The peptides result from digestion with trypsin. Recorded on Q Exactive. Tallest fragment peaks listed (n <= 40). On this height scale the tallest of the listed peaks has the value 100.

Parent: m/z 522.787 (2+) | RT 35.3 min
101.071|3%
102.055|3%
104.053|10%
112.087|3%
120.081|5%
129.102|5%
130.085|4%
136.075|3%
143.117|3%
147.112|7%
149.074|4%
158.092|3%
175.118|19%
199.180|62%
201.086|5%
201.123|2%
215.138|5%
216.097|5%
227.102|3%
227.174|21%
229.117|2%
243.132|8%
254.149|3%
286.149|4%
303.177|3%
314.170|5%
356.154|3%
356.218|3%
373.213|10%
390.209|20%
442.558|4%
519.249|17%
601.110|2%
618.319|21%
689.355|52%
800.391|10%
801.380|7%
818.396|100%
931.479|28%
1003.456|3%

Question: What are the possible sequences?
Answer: ILEAVESQR
Estimated probability: 99%

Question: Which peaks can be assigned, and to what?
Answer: 101.07 imm(Q), 102.06 imm(E), 112.09 imm(R-NH3), 158.09 y1-NH3, 175.12 y1, 199.18 a2, 201.09 int EA, 201.12 int VE-CO, 215.14 int LE-CO, 216.10 int SQ, 227.17 b2, 229.12 int VE, 243.13 int LE, 286.15 y2-NH3, 303.18 y2, 314.17 int LEA, 356.22 b3, 390.21 y3, 519.25 y4, 618.32 y5, 689.36 y6, 800.39 y7-H2O, 818.40 y7, 931.48 y8

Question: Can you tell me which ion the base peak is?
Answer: The signal at m/z 818.396 is annotated y7: the last 7 residues (EAVESQR), charge 1+.